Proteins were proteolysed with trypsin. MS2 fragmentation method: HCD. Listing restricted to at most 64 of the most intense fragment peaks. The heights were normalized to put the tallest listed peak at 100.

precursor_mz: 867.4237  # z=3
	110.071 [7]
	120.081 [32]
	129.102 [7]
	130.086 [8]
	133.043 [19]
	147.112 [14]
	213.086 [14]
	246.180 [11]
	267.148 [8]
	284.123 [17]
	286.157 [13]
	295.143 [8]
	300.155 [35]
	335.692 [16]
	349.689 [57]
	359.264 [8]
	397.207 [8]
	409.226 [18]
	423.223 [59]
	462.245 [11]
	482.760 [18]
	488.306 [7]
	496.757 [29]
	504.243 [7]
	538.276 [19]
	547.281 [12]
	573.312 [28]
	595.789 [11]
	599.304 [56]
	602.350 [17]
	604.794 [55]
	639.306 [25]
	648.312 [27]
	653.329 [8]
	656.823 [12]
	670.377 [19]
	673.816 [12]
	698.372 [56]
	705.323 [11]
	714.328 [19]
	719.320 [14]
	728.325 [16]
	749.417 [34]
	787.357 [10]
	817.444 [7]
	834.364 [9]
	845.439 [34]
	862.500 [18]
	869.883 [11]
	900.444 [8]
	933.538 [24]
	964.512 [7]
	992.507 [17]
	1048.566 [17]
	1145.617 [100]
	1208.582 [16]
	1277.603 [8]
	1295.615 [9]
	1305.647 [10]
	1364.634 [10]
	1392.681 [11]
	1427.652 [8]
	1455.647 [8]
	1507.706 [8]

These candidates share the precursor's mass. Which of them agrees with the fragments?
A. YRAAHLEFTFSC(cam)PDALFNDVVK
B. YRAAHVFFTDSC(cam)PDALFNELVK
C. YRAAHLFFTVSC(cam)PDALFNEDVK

Candidate B, YRAAHVFFTDSC(cam)PDALFNELVK. Matches among the b and y ions: 8 for A, 33 for B and 5 for C.

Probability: 0.99
Fragment matches:
1145.62: y10
423.22: b7++
349.69: b6++
698.37: b6
599.30: b5
604.79: b10++
300.16: b5++
845.44: b7
749.42: y6
120.08: immonium F
496.76: b8++
573.31: y10++
648.31: b11++
639.31: b11-H2O++
933.54: y8
538.28: b9-H2O++
133.04: immonium C(cam)
670.38: a6
862.50: y7
602.35: y5
284.12: internal PDA
992.51: b8
1048.57: y9
1208.58: b10
728.33: b12++
147.11: y1
719.32: b12-H2O++
213.09: internal PD
547.28: b9++
1392.68: y12
246.18: y2
595.79: b10-H2O++
869.88: b15++
462.25: b4
1305.65: y11
834.36: b14++
1295.62: b11
267.15: internal FF-CO
359.26: y3
1455.65: b12
295.14: internal FF
397.21: internal PDAL
653.33: y11++
130.09: y1-NH3
1277.60: b11-H2O
1507.71: y13
1427.65: a12
110.07: immonium H
129.10: y1-H2O
504.24: internal LFNE
817.44: a7
964.51: a8
488.31: y4